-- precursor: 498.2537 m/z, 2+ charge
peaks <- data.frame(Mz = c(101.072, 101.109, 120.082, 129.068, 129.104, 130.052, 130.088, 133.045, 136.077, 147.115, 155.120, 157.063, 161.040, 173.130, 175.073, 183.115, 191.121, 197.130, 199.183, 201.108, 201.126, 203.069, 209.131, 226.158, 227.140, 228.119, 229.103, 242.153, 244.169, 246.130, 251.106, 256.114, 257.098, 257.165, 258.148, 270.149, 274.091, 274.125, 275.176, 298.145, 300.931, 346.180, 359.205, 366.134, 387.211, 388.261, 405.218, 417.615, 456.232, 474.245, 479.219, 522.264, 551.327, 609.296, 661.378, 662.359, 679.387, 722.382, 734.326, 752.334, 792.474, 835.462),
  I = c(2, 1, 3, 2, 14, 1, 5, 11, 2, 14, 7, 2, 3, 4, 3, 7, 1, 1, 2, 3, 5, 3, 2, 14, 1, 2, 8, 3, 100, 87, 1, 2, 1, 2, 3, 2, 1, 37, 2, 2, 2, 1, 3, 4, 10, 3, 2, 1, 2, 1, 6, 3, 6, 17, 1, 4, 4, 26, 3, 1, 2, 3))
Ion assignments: y1 (147.12); y2 (244.17); y4 (522.26); y5 (609.30); y6 (722.38); y7 (835.46); b2 (274.13); b3 (387.21); b4 (474.25); b6 (752.33); y1-H2O (129.10); y1-NH3 (130.09); y2-H2O (226.16); y2-NH3 (227.14); b2-H2O (256.11); b4-H2O (456.23); b6-H2O (734.33); a1 (133.05); a2 (246.13); internal-IS-CO (173.13); internal-IS-H2O (183.12); internal-IS (201.13); internal-SY (251.11); internal-SYD (366.13); internal-ISYD (479.22); imm(K) (101.11); imm(Y) (136.08)
Proposed peptides: {"C[Carbamidomethyl]LISYDPK": "99%"}
Calculated monoisotopic mass: 994.4794 Da; Error: +13.5 ppm; Backbone bonds with an ion: 6 of 7; Protein match: YkuJ family protein (RAK27_07410, A0AAW9JXX5); Residues: 37-44; Order taken from the database: Y5-D6

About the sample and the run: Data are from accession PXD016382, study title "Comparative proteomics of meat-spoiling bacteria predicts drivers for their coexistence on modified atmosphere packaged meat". Recorded for this sample: material: bacterial cells; medium: meat simulation medium; time: exponential growth phase. The protein sample was treated with trypsin for digestion. Instrument = Q Exactive HF-X; fragmentation = HCD.